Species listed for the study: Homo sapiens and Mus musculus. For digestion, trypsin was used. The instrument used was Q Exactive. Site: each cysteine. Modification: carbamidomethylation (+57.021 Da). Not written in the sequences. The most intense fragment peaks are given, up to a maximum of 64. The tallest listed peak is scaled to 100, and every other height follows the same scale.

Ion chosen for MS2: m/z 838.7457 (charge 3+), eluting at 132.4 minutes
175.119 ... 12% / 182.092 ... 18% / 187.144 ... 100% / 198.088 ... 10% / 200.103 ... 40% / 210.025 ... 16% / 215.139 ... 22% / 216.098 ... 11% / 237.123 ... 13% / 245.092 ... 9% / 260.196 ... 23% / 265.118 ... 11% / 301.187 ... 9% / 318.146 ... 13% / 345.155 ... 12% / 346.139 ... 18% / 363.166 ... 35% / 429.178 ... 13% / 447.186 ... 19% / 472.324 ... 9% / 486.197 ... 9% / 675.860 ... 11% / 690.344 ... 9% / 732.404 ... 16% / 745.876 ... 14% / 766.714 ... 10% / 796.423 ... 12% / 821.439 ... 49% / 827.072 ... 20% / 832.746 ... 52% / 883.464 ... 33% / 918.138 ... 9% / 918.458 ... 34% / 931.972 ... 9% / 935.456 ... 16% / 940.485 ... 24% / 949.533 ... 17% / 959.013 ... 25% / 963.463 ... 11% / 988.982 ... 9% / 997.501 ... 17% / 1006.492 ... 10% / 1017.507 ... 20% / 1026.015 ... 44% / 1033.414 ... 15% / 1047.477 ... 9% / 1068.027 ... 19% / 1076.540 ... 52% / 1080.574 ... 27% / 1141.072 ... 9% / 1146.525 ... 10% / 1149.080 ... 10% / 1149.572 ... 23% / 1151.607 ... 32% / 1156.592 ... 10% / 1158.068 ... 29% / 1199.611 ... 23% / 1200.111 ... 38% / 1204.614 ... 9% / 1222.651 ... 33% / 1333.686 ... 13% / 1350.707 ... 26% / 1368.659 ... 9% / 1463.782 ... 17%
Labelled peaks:
y2: 260.196
y7: 821.439
y8: 949.533
y9: 1080.574
y10: 1151.607
y11: 1222.651
y12: 1350.707
y12^2: 675.860
y13: 1463.782
y13^2: 732.404
y14^2: 796.423
y16^2: 883.464
y17^2: 940.485
y18^2: 997.501
y19^2: 1026.015
y20^2: 1076.540
y21^2: 1158.068
b2: 200.103
b3: 363.166
y12-17: 1333.686
y17-17^2: 931.972
y18-17^2: 988.982
y19-17^2: 1017.507
y20-17^2: 1068.027
b2-18: 182.092
b3-18: 345.155
b3-17: 346.139
b4-17: 447.186
b11-18: 1146.525
prec-18^3: 832.746
int SQ-18: 198.088
int SQ: 216.098
int YT-28: 237.123
int YT: 265.118
Putative peptide: QAYTGNNSSQIQAAMKGFEEVIK
Assignment confidence: confident
Modifications: none | Elemental formula: C108H172N30O37S | Calculated mass: 2513.2220 Da | Precursor error: -2.7 ppm | Intensity explained: 60% | Bond coverage: 15 of 22 | Source protein: Mitochondrial import receptor subunit TOM70 (TOMM70, O94826) | Species: Homo sapiens | Order taken from the database: Q1-A2, G17-V21, I22-K23